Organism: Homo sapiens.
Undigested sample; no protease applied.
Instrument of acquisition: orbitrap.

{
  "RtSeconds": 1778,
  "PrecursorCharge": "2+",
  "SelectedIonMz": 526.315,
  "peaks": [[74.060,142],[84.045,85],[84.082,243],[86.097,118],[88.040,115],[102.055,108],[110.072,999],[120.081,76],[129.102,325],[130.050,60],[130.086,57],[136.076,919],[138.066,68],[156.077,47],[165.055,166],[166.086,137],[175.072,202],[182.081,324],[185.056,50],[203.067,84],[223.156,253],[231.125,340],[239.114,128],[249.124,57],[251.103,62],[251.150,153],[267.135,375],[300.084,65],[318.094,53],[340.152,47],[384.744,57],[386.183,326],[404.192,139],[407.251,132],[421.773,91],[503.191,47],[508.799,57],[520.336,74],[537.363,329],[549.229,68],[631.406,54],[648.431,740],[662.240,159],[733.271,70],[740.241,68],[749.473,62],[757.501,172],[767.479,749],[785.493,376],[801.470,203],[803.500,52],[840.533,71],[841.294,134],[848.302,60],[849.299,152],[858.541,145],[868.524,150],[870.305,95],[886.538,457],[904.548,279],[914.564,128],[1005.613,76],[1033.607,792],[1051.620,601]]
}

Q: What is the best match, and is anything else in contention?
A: HIRIKHTF - secure

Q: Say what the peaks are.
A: 74.060 = immonium T, 84.082 = immonium K-17, 86.097 = immonium L/I, 110.072 = immonium H, 120.081 = immonium F, 166.086 = y1, 223.156 = a2, 239.114 = int(HT), 249.124 = y2-18, 251.150 = b2, 267.135 = y2, 386.183 = y3-18, 404.192 = y3, 407.251 = b3, 520.336 = b4, 631.406 = b5-17, 648.431 = b5, 767.479 = b6-18, 785.493 = b6, 801.470 = y6, 858.541 = a7, 868.524 = b7-18, 886.538 = b7, 914.564 = y7, 1051.620 = prec

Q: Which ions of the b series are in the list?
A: b2, b3, b4, b5, b6 and b7.

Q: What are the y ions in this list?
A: y1, y2, y3, y6 and y7.

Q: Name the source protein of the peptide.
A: Zinc finger protein 64 (ZFP64, Q9NTW7), residues 460 to 467.

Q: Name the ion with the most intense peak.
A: The m/z 110.072 peak is immonium H, meaning the immonium ion of histidine.